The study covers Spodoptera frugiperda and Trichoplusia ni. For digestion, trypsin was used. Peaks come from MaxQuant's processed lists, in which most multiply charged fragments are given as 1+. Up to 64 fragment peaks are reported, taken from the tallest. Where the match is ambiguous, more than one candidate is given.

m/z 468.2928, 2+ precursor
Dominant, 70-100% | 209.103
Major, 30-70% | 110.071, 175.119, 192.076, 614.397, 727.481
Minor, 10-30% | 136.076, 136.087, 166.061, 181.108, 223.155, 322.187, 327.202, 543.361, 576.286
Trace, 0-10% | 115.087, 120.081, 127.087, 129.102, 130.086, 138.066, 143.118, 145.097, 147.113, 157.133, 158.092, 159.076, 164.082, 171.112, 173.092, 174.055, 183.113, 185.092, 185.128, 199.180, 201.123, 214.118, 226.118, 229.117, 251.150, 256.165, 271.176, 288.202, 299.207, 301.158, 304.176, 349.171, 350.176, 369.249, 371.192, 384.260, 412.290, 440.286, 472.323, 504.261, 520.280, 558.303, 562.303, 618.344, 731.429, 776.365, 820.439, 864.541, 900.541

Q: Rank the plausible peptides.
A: AHLAAALLR
Confidence: 0.99

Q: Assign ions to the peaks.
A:
110.071,Imm-H
157.133,internal-LA-CO
158.092,y1-NH3
175.119,y1
181.108,a2
185.128,internal-LA
209.103,b2
214.118,internal-AAA
223.155,internal-HL-CO
251.150,internal-HL
256.165,internal-LAA
271.176,y2-NH3
288.202,y2
304.176,b3-H2O
322.187,b3
327.202,internal-LAAA
369.249,internal-AALL
384.260,y3-NH3
472.323,y4
543.361,y5
614.397,y6
727.481,y7
864.541,y8

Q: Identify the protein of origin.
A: Kelch-like protein diablo (LOC118277738, A0A9R0ER17, Spodoptera frugiperda), residues 145 to 153; the same sequence is also encoded elsewhere (other genes: 1).

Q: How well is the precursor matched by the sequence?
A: From the calculated m/z, 468.2929, an error of -0.2 ppm follows.

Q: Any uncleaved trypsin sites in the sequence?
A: No, none.

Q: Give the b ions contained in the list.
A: b2 and b3.